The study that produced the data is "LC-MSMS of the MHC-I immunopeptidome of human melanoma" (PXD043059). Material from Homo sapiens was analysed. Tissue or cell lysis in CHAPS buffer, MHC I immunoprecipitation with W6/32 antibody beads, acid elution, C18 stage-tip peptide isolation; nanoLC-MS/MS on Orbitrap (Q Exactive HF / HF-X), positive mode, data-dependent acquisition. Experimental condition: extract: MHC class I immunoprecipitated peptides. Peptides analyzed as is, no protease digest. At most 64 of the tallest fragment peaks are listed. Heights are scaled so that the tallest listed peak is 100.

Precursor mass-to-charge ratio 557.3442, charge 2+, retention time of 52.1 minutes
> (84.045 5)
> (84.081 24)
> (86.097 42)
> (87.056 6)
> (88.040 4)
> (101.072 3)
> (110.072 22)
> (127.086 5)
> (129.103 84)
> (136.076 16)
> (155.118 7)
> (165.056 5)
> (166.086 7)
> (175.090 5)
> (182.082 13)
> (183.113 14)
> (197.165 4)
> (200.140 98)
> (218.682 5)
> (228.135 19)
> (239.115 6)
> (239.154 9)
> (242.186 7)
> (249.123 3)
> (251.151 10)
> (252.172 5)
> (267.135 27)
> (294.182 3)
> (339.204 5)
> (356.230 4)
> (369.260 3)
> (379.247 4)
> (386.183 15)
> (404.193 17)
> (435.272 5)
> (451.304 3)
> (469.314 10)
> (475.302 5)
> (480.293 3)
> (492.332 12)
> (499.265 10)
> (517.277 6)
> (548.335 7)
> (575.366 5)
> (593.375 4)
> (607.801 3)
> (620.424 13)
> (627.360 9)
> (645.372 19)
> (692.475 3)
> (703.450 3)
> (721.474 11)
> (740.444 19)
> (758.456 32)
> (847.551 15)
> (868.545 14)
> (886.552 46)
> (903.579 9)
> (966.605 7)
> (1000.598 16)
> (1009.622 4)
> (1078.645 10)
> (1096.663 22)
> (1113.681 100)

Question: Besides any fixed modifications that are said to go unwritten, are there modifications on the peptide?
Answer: No, there is none to report.

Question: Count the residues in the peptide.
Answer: The peptide has 9 residues.

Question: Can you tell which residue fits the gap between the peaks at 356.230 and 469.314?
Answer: They sit 113.084 apart, and that matches leucine or isoleucine (L/I) (residue mass 113.084).

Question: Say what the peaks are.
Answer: 166.086 = y1; 267.135 = y2; 404.193 = y3; 517.277 = y4; 645.372 = y5; 758.456 = y6; 886.552 = y7; 228.135 = b2; 356.230 = b3; 469.314 = b4; 847.551 = b7; 249.123 = y2-H2O; 386.183 = y3-H2O; 499.265 = y4-H2O; 627.360 = y5-H2O; 740.444 = y6-H2O; 868.545 = y7-H2O; 339.204 = b3-NH3; 451.304 = b4-H2O; 87.056 = a1; 200.140 = a2; 548.335 = precursor-H2O++; 1113.681 = precursor; 239.115 = internal HT; 242.186 = internal LK; 251.151 = internal LH; 379.247 = internal KLH; 480.293 = internal KLHT; 492.332 = internal LKLH; 84.081 = immonium K-NH3; 86.097 = immonium L/I; 110.072 = immonium H

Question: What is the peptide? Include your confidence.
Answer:
#1 NLKLKLHTF (0.99)

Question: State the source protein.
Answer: Histone-binding protein RBBP7 (RBBP7, Q16576), residues 304 to 312.

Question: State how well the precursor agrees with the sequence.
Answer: Calc. m/z 557.3426, error +2.9 ppm.